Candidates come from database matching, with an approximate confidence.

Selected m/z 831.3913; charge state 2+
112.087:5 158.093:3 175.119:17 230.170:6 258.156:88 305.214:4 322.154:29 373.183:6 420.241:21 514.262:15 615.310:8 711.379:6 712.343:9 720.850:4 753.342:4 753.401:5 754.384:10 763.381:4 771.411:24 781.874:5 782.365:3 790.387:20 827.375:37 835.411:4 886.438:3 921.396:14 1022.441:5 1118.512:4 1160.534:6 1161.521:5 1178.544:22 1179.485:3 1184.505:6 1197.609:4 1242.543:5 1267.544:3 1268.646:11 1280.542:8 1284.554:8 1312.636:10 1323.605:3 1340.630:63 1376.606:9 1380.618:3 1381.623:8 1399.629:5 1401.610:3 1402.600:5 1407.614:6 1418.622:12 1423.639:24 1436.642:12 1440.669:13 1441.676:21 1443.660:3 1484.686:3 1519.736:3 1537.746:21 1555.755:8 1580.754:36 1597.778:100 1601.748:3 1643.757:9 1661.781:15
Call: [TMTpro]-DYEDLREDM[Oxidation]R (secure)
Modifications: a TMTpro tag on the N-terminus and oxidation on M9; Theoretical neutral mass: 1660.7687 Da; Precursor mass error: -0.4 ppm; Share of listed intensity explained: 46%; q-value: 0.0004; Species: Homo sapiens; Observed mass: 1660.768 Da
Peaks accounted for:
y1: 175.119
y2: 322.154
y6: 835.411
y9: 1242.543
b1: 420.241
b3: 712.343
b4: 827.375
b8: 1340.630
y1-NH3: 158.093
y2-CH4SO: 258.156
y3-CH4SO: 373.183
y6-CH4SO: 771.411
y7-CH4SO: 886.438
y9-CH4SO: 1178.544
b8-NH3: 1323.605
a8: 1312.636
precursor: 1661.781
internal-EDLR: 514.262
imm. R-NH3: 112.087
intact tag: 305.214

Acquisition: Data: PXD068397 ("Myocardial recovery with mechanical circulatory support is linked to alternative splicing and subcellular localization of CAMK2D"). The origin of the sample is Homo sapiens. The digest was prepared with trypsin. Source instrument: Q Exactive HF-X. Multiply charged fragments may be listed at their singly charged m/z, since the data were charge-deconvoluted.